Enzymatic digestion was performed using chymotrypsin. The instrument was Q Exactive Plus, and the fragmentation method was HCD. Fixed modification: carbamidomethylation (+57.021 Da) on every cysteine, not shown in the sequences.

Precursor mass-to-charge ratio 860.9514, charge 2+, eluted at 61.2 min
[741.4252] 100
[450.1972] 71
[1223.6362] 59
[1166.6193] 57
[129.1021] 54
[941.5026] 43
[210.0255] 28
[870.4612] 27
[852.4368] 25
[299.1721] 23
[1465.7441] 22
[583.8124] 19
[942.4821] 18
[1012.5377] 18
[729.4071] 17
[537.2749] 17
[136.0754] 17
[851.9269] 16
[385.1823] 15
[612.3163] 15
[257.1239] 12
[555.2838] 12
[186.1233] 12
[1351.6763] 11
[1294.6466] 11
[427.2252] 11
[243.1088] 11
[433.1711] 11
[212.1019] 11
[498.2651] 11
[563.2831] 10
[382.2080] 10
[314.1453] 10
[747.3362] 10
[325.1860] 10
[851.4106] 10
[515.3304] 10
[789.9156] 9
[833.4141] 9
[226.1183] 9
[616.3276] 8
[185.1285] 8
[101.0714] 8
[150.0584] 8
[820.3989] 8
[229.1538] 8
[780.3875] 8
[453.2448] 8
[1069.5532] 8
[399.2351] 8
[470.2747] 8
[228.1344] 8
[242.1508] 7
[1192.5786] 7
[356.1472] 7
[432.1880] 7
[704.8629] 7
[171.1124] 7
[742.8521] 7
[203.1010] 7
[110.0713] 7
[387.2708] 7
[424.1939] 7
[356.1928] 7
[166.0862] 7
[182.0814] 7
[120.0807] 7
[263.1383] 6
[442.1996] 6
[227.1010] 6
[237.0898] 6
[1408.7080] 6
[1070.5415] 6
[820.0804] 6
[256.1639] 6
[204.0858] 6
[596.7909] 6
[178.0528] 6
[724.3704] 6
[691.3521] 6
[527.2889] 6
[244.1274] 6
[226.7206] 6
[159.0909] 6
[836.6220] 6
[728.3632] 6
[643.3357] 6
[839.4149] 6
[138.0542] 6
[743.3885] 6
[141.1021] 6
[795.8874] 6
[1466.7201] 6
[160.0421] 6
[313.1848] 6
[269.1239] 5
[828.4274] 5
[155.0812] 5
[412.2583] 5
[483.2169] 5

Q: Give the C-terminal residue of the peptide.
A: The residue is leucine or isoleucine (L/I).

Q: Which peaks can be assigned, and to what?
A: 101.07 Q immonium, 155.08 GP internal, 171.11 LG internal, 185.13 AL internal, 212.10 GPG internal, 226.12 AGP internal, 227.10 EP internal, 228.13 LGG internal, 242.15 ALG internal, 243.11 GGGA internal, 256.16 b3, 299.17 ALGG internal, 313.18 b4, 387.27 y3, 399.24 a6, 427.23 b6, 498.27 b7, 515.33 y4, 527.29 a8, 537.27 b8-H2O, 555.28 b8, 583.81 y11++, 612.32 y12++, 691.35 b10-H2O, 704.86 y15++, 724.37 y16-H2O++, 741.43 y6, 780.39 b11, 789.92 y17++, 833.41 b12-H2O, 852.44 prec-NH3++, 870.46 y7, 941.50 y8, 1012.54 y9, 1069.55 y10, 1166.62 y11, 1223.64 y12, 1351.68 y14, 1408.71 y15, 1465.74 y16

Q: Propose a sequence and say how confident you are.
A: AALGGGAGPGAAEPEQRVL (very high, 99%)

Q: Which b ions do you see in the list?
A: b3, b4, b6, b7, b8 and b11.